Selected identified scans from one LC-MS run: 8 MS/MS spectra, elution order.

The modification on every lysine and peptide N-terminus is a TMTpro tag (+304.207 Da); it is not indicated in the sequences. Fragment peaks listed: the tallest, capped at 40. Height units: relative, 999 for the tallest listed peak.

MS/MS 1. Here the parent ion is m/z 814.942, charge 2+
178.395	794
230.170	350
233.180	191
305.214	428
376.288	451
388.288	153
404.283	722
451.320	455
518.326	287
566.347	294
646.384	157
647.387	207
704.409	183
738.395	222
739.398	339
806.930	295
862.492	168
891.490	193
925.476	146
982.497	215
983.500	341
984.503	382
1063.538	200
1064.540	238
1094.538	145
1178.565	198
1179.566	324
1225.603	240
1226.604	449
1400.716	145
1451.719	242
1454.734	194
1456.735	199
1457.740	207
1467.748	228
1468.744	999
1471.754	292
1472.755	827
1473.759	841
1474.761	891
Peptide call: VNQGWGDDK as its M+2 isotope (confident)
Monoisotopic mass: 1625.8659 Da
Explained peaks: 451.320 (y1), 566.347 (y2), 738.395 (y4), 404.283 (b1), 518.326 (b2), 646.384 (b3), 376.288 (a1), 305.214 (tag ion), 647.387 (b3 M+1), 739.398 (y4 M+1)

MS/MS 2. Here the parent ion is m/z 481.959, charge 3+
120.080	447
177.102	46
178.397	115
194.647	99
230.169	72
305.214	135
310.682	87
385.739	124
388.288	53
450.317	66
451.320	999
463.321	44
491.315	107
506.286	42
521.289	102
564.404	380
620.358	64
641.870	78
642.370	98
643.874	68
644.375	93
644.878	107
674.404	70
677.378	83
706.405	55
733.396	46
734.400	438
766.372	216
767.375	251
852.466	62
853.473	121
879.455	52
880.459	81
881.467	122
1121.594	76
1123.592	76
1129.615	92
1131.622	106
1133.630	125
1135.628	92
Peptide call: SEMGGLIK as its M+1 isotope (probable)
Monoisotopic mass: 1441.8460 Da
Explained peaks: 451.320 (y1), 564.404 (y2), 521.289 (b2), 766.372 (b5), 879.455 (b6), 305.214 (tag ion), 767.375 (b5 M+1), 880.459 (b6 M+1)

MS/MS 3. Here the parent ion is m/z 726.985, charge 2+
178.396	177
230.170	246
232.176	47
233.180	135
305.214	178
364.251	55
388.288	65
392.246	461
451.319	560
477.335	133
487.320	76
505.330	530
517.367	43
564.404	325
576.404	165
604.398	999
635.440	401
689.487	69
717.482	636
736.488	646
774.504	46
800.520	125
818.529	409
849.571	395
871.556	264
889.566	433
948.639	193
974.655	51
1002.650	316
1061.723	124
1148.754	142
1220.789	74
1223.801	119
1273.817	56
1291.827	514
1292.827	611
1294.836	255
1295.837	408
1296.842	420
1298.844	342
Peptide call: SLVITALK (confident)
Monoisotopic mass: 1451.9572 Da
Termini: one end was not made by the enzyme
Explained peaks: 451.319 (y1), 564.404 (y2), 635.440 (y3), 736.488 (y4), 849.571 (y5), 948.639 (y6), 1061.723 (y7), 392.246 (b1), 505.330 (b2), 604.398 (b3), 717.482 (b4), 818.529 (b5), 889.566 (b6), 1002.650 (b7), 487.320 (b2-H2O), 800.520 (b5-H2O), 871.556 (b6-H2O), 364.251 (a1), 477.335 (a2), 576.404 (a3), 689.487 (a4), 974.655 (a7), 305.214 (tag ion)

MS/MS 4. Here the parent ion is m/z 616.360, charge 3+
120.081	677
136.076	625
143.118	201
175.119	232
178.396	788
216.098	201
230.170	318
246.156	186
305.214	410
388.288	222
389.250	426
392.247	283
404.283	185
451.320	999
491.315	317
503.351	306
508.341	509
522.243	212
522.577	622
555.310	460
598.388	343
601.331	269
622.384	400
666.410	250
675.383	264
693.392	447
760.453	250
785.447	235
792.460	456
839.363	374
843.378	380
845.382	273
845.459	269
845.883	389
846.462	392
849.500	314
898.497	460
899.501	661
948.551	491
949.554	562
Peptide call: SVLSSAVPSLPDTLR as its M+1 isotope (confident)
Monoisotopic mass: 1845.0532 Da
Explained peaks: 175.119 (y1), 389.250 (y3), 601.331 (y5), 898.497 (y8), 392.247 (b1), 491.315 (b2), 849.500 (b6), 760.453 (b5-H2O), 305.214 (tag ion), 899.501 (y8 M+1)

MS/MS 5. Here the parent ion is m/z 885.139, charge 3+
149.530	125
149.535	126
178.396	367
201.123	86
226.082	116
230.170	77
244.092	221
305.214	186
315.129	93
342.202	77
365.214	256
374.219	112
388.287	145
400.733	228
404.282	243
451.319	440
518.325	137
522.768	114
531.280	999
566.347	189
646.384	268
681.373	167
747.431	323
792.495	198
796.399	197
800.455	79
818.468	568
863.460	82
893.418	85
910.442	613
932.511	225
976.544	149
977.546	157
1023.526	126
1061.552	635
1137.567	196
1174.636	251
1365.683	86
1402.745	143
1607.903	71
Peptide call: VNQTANELIDLNINDDDK as its M+1 isotope (confident)
Monoisotopic mass: 2651.3899 Da
Explained peaks: 451.319 (y1), 566.347 (y2), 681.373 (y3), 796.399 (y4), 910.442 (y5), 1023.526 (y6), 1137.567 (y7), 1365.683 (y9), 404.282 (b1), 518.325 (b2), 646.384 (b3), 747.431 (b4), 818.468 (b5), 932.511 (b6), 1061.552 (b7), 1174.636 (b8), 1402.745 (b10), 893.418 (y5-NH3), 800.455 (b5-H2O), 226.082 (internal NE-H2O), 244.092 (internal NE), 315.129 (internal ANE), 342.202 (internal LID), 305.214 (tag ion)

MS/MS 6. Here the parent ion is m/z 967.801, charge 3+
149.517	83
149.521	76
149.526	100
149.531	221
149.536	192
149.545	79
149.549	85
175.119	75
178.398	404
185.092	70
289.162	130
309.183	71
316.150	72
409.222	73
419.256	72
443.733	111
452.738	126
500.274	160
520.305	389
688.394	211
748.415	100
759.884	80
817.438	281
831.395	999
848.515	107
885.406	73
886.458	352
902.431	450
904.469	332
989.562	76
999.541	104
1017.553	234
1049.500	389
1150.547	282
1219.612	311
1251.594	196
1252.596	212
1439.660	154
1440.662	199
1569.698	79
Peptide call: NTPAESISDLEGMTTFAPTTGGENR as its M+1 isotope (confident)
Monoisotopic mass: 2899.3830 Da
Explained peaks: 175.119 (y1), 289.162 (y2), 831.395 (y8), 902.431 (y9), 1049.500 (y10), 1150.547 (y11), 1251.594 (y12), 1439.660 (y14), 419.256 (b1), 520.305 (b2), 688.394 (b4), 817.438 (b5), 904.469 (b6), 1017.553 (b7), 1219.612 (b9), 885.406 (y9-NH3), 886.458 (b6-H2O), 999.541 (b7-H2O), 989.562 (a7), 316.150 (internal ISD), 1252.596 (y12 M+1), 1440.662 (y14 M+1)

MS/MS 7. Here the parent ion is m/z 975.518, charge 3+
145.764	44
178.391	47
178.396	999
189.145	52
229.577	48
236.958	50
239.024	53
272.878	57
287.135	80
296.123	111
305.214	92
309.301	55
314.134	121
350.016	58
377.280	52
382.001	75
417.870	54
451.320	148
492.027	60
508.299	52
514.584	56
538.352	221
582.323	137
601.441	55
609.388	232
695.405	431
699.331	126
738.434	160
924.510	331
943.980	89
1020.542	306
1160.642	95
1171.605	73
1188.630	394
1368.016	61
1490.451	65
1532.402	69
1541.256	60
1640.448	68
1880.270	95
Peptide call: YNLPNGGPAPESVTNAIWEASK as its M+1 isotope (probable)
Monoisotopic mass: 2922.5373 Da
Explained peaks: 451.320 (y1), 538.352 (y2), 609.388 (y3), 738.434 (y4), 924.510 (y5), 582.323 (b2), 695.405 (b3), 1020.542 (b7), 1188.630 (b9), 1160.642 (a9), 287.135 (internal TNA), 296.123 (internal PES-H2O), 314.134 (internal PES), 305.214 (tag ion)

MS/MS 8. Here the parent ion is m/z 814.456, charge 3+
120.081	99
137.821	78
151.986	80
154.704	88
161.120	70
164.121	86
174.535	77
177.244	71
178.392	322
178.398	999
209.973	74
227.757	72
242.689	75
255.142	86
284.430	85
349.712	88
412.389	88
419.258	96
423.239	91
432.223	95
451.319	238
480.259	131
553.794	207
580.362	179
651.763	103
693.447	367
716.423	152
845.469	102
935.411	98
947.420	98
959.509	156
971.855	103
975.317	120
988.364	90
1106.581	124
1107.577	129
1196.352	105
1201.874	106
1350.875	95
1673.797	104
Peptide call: NPTVENFIEATNLLEK as its M+1 isotope (probable)
Monoisotopic mass: 2439.3506 Da
Explained peaks: 451.319 (y1), 580.362 (y2), 693.447 (y3), 419.258 (b1), 716.423 (b4), 845.469 (b5), 959.509 (b6), 1106.581 (b7), 120.081 (immonium F), 1107.577 (b7 M+1)

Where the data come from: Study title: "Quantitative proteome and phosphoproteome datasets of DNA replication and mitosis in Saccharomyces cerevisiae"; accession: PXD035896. Organism: Saccharomyces cerevisiae. Recorded for this sample: strain: W303; material: cells; genotype: wild type; medium: YEPD (yeast extract, peptone, glucose); method: TMT isobaric labelling. Peptides were produced with trypsin as the protease. Method used for fragmentation: HCD.